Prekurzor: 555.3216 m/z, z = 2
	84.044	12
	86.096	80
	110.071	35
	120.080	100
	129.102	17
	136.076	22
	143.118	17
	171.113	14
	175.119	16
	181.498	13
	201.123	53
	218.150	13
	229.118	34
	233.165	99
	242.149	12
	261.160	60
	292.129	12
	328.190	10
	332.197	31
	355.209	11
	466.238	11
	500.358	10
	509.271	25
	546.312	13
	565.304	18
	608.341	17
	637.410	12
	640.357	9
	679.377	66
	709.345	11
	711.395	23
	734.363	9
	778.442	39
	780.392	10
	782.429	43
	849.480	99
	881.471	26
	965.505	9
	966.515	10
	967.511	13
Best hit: FLAVAVYQAK (0.99)
Modifications: none | Molecular formula: C54H84N12O13 | Calculated mass: 1108.6281 Da | Error: +0.5 ppm | Share of listed intensity explained: 71% | Backbone bonds with an ion: 6 of 9 | From protein: peptidylprolyl isomerase (TGME49_320640, S8FD30) | Neutral mass: 1108.629 Da | Stretches of unproven order: F1-L2, Y7-Q8, A9-K10
Matched peaks:
imm(F): 120.08
y8: 849.48
a2: 233.17
imm(L/I): 86.10
y6: 679.38
b2: 261.16
y2-NH3: 201.12
y7: 778.44
b3: 332.20
y4: 509.27
imm(Y): 136.08
y1-H2O: 129.10
y5: 608.34
AV-CO internal: 143.12
AV internal: 171.11
y2: 218.15
parent-H2O++: 546.31
AVA internal: 242.15
YQ internal: 292.13
imm(Q-NH3): 84.04

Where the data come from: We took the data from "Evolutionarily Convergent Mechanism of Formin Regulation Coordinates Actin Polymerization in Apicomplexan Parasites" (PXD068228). Sampled organism(s): Toxoplasma gondii ME49. Recorded for this sample: strain: ME49; extract: in-gel tryptic digest. Protease: trypsin. Instrument used: Orbitrap Eclipse.